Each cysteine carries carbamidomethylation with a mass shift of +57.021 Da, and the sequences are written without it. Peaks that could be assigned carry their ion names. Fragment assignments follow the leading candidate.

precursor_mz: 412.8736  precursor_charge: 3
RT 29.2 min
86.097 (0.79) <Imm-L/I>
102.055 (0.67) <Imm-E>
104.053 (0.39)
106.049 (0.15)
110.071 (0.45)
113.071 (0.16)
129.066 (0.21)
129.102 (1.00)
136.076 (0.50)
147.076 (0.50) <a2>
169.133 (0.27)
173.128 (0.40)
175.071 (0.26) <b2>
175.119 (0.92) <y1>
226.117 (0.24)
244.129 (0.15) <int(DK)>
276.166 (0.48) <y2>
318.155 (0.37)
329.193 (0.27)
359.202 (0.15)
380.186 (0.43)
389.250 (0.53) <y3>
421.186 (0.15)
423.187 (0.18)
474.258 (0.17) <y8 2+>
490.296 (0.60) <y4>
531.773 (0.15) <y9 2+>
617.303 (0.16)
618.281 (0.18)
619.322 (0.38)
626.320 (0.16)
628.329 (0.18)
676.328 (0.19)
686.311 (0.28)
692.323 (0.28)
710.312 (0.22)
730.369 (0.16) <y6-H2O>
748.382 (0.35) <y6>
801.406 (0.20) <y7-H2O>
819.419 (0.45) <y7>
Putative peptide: SSDKAEETLTR (confidence 0.99)
Error: -0.3 ppm; Matched intensity: 46%; Bonds covered: 8 of 10; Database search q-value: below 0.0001; Source protein: ATP-dependent RNA helicase DDX50 (Ddx50, Q99MJ9); Position in protein: 119-129; Protein's organism: Mus musculus; Residues the ladder does not order: none

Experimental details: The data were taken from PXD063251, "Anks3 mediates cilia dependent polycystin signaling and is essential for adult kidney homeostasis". The sample derives from Mus musculus. Conditions of this sample: strain: Pkd1 flox/flox; Pax8rtTA; TetOCre; material: primary kidney cell culture; extract: anti-Anks3 immunoprecipitate, 75 kDa gel band. The peptides come from proteins digested with trypsin. Source instrument: Q Exactive Plus.